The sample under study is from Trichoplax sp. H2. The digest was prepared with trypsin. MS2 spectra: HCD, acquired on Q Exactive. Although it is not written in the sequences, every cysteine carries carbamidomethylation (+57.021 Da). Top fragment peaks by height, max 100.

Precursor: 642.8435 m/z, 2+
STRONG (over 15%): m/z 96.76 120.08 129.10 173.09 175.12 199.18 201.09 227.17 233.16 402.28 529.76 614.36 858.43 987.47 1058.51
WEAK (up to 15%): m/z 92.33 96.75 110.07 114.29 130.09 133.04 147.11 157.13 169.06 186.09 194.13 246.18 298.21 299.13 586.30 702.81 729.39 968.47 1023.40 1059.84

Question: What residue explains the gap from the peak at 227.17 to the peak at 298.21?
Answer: The difference is 71.04, which corresponds to alanine (A), residue mass 71.04.

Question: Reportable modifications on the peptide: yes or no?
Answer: None to report.

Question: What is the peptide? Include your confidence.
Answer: LLAEEDPDKVR - high, 99%

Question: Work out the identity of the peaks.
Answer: internal-AE-CO (173.09); y1 (175.12); a2 (199.18); internal-AE (201.09); b2 (227.17); b3 (298.21); y3 (402.28); y9++ (529.76); y10++ (586.30); y5 (614.36); y6 (729.39); y7 (858.43); y8 (987.47); y9 (1058.51)

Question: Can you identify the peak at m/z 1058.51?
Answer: m/z 1058.51 represents y9, namely the last 9 residues (AEEDPDKVR), charge 1+.

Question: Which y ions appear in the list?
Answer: y1, y3, y5, y6, y7, y8, y9 and y10.

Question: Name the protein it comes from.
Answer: PAT complex subunit CCDC47 (TRIADDRAFT_55006, B3RQI9, Trichoplax adhaerens), residues 321 to 331.